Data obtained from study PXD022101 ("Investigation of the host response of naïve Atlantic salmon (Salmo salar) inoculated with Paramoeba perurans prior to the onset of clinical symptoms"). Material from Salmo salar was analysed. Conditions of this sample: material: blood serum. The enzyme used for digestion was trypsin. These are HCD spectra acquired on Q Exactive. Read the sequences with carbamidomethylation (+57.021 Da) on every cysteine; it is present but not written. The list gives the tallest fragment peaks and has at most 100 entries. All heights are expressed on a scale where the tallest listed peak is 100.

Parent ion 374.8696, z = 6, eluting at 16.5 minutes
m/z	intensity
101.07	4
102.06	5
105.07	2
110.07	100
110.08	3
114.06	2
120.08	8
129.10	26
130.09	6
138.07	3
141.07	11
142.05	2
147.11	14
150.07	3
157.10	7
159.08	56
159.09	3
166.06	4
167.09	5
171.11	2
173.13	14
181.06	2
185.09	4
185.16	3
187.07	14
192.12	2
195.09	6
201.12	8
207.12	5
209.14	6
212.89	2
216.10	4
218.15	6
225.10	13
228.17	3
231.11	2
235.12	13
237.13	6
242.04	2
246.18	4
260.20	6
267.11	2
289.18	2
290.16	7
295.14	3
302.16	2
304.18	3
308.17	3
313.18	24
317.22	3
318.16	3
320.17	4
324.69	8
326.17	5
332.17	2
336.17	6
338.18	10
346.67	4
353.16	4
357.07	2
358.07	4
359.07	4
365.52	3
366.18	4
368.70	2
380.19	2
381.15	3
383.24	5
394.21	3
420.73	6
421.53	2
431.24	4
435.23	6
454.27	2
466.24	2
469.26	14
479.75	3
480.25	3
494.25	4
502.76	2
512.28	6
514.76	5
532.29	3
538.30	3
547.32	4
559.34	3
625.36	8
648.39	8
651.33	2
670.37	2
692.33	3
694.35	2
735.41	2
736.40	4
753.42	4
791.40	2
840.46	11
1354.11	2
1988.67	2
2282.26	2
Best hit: HSLPPHPTHVLGEGHPPHVKA
Certainty: confident
Competing matches: n/a
PTMs: none | Calculated mass: 2243.1712 Da | Error: +1.2 ppm | Share of listed intensity explained: 33% | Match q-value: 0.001 | Source protein: Alpha-2-HS-glycoprotein 1 (ahsg1, A0A1S3KKE9) | Position in protein: 377-397 | Taxon: Salmo salar | Neutral mass: 2243.174 Da
What each peak is: 218.15 is y2 | 317.22 is y3 | 454.27 is y4 | 648.39 is y6 | 324.69 is y6(2+) | 514.76 is y10(2+) | 225.10 is b2 | 338.18 is b3 | 435.23 is b4 | 532.29 is b5 | 502.76 is b9(2+) | 201.12 is y2-NH3 | 320.17 is b3-H2O | 651.33 is b6-H2O | 326.17 is b6-H2O(2+) | 318.16 is internal-HPT-H2O | 332.17 is internal-PPH | 336.17 is internal-HPT | 381.15 is internal-GEGH | 431.24 is internal-PPHV | 559.34 is internal-PPHVK | 102.06 is imm. E | 110.07 is imm. H